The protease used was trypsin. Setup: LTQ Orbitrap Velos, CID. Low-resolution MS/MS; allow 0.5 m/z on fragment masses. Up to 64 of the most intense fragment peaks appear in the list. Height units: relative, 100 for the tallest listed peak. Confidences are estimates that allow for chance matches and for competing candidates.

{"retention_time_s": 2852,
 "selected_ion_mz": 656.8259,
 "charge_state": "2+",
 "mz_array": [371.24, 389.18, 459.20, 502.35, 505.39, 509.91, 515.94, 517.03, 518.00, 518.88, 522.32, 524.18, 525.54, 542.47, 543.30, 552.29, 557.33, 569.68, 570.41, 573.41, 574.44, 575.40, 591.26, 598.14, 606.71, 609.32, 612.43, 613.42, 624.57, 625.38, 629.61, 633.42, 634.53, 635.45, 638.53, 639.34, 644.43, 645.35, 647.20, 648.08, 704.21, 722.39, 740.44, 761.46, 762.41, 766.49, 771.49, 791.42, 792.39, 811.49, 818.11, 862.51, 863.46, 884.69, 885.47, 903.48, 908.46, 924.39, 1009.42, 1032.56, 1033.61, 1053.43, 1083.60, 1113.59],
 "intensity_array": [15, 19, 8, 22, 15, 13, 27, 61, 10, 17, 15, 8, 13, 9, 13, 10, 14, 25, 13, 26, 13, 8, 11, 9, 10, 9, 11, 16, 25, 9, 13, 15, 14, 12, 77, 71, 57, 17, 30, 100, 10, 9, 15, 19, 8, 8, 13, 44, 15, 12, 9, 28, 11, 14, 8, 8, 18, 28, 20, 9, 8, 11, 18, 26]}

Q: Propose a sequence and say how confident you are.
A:
1. SSEM(ox)AFAAIELK	99%

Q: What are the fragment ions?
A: y3-18 = 371.24, y3 = 389.18, y4 = 502.35, y9^2 = 505.39, b5 = 522.32, y5 = 573.41, y5+i = 574.44, y11^2 = 613.42, y6 = 644.43, y6+i = 645.35, parent-18^2 = 648.08, y7 = 791.42, y7+i = 792.39, y8 = 862.51, y8+i = 863.46, b9 = 924.39, y9 = 1009.42, b10 = 1053.43

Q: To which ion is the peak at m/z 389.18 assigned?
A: The annotation at m/z 389.18 is y3, which stands for the last 3 residues (ELK), charge 1+.

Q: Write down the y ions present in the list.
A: y3, y4, y5, y6, y7, y8, y9 and y11.

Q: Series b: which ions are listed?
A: b5, b9 and b10.